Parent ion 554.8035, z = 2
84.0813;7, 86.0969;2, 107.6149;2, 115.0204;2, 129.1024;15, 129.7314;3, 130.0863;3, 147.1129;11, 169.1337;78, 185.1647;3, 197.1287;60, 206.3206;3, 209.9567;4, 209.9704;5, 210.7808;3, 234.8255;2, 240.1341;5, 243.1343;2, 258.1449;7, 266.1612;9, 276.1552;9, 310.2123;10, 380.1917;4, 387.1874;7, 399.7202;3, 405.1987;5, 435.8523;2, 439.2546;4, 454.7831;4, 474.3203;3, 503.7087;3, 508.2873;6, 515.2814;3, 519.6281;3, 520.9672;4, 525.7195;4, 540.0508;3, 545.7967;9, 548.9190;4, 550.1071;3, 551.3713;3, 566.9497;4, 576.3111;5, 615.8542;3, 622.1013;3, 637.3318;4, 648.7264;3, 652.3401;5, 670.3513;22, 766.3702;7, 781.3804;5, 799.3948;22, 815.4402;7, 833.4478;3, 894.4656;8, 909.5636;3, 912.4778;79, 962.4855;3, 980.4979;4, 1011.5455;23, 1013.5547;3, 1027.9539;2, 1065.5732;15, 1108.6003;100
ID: PVIEHKEEK
Match confidence: firm
Molecular formula: C49H81N13O16 | Monoisotopic mass: 1107.5924 Da | Matched intensity: 81% | Backbone bonds with an ion: 8 of 8 | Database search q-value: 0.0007 | Protein: Putative cytochrome b/b6 (petB, A0A2K5AP22) | Position in protein: 470-478 | Species: Candidatus Nitrosocaldus
Peak assignments: 84.0813: immonium K-NH3, 86.0969: immonium L/I, 129.1024: y1-H2O, 130.0863: y1-NH3, 147.1129: y1, 169.1337: a2, 197.1287: b2, 243.1343: internal IE, 258.1449: y2-H2O, 266.1612: internal HK, 276.1552: y2, 310.2123: b3, 380.1917: internal IEH, 387.1874: y3-H2O, 405.1987: y3, 439.2546: b4, 508.2873: internal IEHK, 515.2814: y4-H2O, 545.7967: p-H2O 2+, 576.3111: b5, 652.3401: y5-H2O, 670.3513: y5, 781.3804: y6-H2O, 799.3948: y6, 815.4402: b7-H2O, 833.4478: b7, 894.4656: y7-H2O, 912.4778: y7, 962.4855: b8, 1011.5455: y8, 1108.6003: p

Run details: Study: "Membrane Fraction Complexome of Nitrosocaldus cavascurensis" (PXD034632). Species of origin: Candidatus Nitrosocaldus cavascurensis. Recorded for this sample: material: cell membrane fraction; medium: freshwater medium with 1 mM ammonium chloride and 1 mM pyruvate; setting: bioreactor batch culture at 68 °C, pH 7.0; extract: n-dodecyl-beta-D-maltoside solubilized membrane proteins, blue-native PAGE gel bands. The sample was digested using trypsin. Instrument used: Q Exactive HF. Processing: isotope clusters collapsed and converted to charge 1; other peaks left as measured.